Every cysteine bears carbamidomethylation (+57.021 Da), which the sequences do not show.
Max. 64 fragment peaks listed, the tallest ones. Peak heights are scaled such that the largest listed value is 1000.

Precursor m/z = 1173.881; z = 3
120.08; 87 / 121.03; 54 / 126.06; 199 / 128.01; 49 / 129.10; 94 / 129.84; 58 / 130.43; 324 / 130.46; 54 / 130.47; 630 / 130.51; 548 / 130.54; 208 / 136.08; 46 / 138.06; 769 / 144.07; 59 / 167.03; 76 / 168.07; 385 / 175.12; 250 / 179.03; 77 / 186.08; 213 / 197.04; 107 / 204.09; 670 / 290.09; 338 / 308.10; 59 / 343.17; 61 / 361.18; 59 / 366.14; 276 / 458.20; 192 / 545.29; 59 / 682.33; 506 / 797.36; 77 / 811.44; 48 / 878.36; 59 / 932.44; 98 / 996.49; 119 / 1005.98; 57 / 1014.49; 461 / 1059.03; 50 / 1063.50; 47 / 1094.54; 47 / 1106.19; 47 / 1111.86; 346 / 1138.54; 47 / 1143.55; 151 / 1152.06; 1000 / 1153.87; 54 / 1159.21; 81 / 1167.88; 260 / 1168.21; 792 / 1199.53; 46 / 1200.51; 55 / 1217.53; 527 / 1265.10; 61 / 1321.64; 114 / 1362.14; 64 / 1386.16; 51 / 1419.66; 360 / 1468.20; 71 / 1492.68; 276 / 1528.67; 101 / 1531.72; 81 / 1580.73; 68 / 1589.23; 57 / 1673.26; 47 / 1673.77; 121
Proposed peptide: ADRDQYELLCLDNTRKPVDQYEDCYLAR [highly likely]
Modified residues: only the fixed ones | Calculated monoisotopic mass: 3518.6195 Da | Explained intensity: 52% | Backbone bonds with an ion: 14 of 27 | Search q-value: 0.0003 | Protein: Serotransferrin (Tf, Q921I1) | Residues: 237-264 | Residues the ladder does not order: A1-D2, Q5-Y6, L9-D12, N13-R15, P17-V18, Q20-E22, C24-A27
Ion assignments:
120.08; 87 = none / 121.03; 54 = none / 126.06; 199 = none / 128.01; 49 = none / 129.10; 94 = none / 129.84; 58 = none / 130.43; 324 = none / 130.46; 54 = none / 130.47; 630 = none / 130.51; 548 = none / 130.54; 208 = none / 136.08; 46 = imm(Y) / 138.06; 769 = none / 144.07; 59 = none / 167.03; 76 = none / 168.07; 385 = none / 175.12; 250 = y1+ / 179.03; 77 = none / 186.08; 213 = none / 197.04; 107 = none / 204.09; 670 = none / 290.09; 338 = none / 308.10; 59 = none / 343.17; 61 = b3+ / 361.18; 59 = none / 366.14; 276 = none / 458.20; 192 = b4+ / 545.29; 59 = none / 682.33; 506 = y5+ / 797.36; 77 = y6+ / 811.44; 48 = none / 878.36; 59 = b7+ / 932.44; 98 = b15++ / 996.49; 119 = b16++ / 1005.98; 57 = y16-NH3++ / 1014.49; 461 = y16++ / 1059.03; 50 = none / 1063.50; 47 = none / 1094.54; 47 = b18++ / 1106.19; 47 = none / 1111.86; 346 = y26+++ / 1138.54; 47 = none / 1143.55; 151 = b19-NH3++ / 1152.06; 1000 = b19++ / 1153.87; 54 = none / 1159.21; 81 = none / 1167.88; 260 = precursor-H2O+++ / 1168.21; 792 = precursor-NH3+++ / 1199.53; 46 = none / 1200.51; 55 = none / 1217.53; 527 = y9+ / 1265.10; 61 = y20++ / 1321.64; 114 = y21++ / 1362.14; 64 = b22++ / 1386.16; 51 = y22++ / 1419.66; 360 = b23++ / 1468.20; 71 = none / 1492.68; 276 = b12+ / 1528.67; 101 = y12+ / 1531.72; 81 = y24++ / 1580.73; 68 = y25-NH3++ / 1589.23; 57 = y25++ / 1673.26; 47 = b27++ / 1673.77; 121 = b27++ 13C

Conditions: Species of origin: Mus musculus. Recorded for this sample: material: blood plasma. Enzymatic digestion was performed using trypsin. MS/MS fragmentation: HCD.